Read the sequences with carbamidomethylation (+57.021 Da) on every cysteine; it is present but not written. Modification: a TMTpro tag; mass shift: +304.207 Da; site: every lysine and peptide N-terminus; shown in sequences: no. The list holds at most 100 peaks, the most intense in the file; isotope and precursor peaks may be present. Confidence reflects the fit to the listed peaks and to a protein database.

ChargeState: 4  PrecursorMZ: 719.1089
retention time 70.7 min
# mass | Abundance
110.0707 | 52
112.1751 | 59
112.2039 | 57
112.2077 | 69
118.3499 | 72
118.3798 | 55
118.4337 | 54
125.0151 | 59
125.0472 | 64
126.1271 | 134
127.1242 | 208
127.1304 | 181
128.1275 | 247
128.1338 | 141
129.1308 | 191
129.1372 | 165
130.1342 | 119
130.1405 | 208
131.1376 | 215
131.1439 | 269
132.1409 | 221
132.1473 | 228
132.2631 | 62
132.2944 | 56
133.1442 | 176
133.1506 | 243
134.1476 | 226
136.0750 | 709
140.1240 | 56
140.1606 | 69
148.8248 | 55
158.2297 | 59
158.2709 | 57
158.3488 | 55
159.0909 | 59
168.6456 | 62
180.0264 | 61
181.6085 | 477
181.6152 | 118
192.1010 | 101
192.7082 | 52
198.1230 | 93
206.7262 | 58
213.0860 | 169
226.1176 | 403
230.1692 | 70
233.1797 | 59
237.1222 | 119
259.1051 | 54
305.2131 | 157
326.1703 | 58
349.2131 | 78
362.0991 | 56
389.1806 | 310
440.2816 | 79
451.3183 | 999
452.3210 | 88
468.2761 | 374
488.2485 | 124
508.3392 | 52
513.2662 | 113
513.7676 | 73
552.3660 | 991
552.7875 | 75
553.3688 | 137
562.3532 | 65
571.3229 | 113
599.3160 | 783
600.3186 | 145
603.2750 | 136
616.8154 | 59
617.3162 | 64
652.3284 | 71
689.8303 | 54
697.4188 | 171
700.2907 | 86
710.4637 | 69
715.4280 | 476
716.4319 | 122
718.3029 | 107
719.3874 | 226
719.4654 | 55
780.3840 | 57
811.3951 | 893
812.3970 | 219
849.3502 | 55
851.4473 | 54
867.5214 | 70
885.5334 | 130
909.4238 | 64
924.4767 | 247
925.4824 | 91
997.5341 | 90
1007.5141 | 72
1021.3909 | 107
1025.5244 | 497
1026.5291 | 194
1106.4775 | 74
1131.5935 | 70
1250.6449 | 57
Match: YMPDLTPQYVDDMDGLYTK [confident]
Mass error: -3.3 ppm
Share of listed intensity explained: 78%
Bond coverage: 11 of 18
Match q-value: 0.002
From protein: Polynucleotide 5'-hydroxyl-kinase NOL9 (NOL9, Q5SY16)
Location: 441-459
Protein's organism: Homo sapiens
Peaks accounted for: y1 451.3183 | y2 552.3660 | y3 715.4280 | y5 885.5334 | y7 1131.5935 | b1 468.2761 | b2 599.3160 | b4 811.3951 | b5 924.4767 | b6 1025.5244 | b8 1250.6449 | y3-H2O 697.4188 | y3-H2O^2 349.2131 | y5-H2O 867.5214 | b6-H2O 1007.5141 | a1 440.2816 | a2 571.3229 | a6 997.5341 | int. PQ-CO 198.1230 | int. PD 213.0860 | int. PQ 226.1176 | int. PDL 326.1703 | int. DDM 362.0991 | int. PQY 389.1806 | int. PQYV 488.2485 | int. PQYVD 603.2750 | int. PDLTPQ 652.3284 | int. PQYVDD 718.3029 | Y immonium 136.0750 | whole tag 305.2131 | reporter 126.1271 | reporter 127.1242 | reporter 127.1304 | reporter 128.1275 | reporter 128.1338 | reporter 129.1308 | reporter 129.1372 | reporter 130.1342 | reporter 130.1405 | reporter 131.1376 | reporter 131.1439 | reporter 132.1409 | reporter 132.1473 | reporter 133.1442 | reporter 133.1506 | reporter 134.1476 | y1+i 452.3210 | y2+i 553.3688 | b2+i 600.3186 | y3+i 716.4319 | b4+i 812.3970 | b5+i 925.4824 | b6+i 1026.5291

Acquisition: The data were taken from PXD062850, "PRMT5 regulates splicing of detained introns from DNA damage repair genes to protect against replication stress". This sample is of Homo sapiens origin. Experimental condition: material: Merkel cell carcinoma cells. Proteins were digested with trypsin. The fragmentation method was HCD, and the measurements were made on Orbitrap Eclipse.